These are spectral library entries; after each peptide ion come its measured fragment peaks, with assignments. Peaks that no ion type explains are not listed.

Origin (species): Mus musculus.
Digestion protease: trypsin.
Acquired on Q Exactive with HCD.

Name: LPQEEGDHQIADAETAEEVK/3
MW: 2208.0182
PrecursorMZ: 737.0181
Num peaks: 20
183.15 120 a_2
211.14 127 b_2
226.12 242 internal PQ
246.18 103 y_2
375.22 95 y_3
517.73 753 b_9++
574.28 115 b_10++
575.30 133 y_5
667.30 119 b_12++
676.36 271 y_6
699.32 999 y_19+++
805.40 119 y_7
862.90 99 y_16-NH3++
906.40 237 b_8
935.92 129 y_17++
991.45 791 y_9
999.95 108 y_18++
1034.46 111 b_9
1062.49 858 y_10
1175.58 454 y_11
Confidence: confident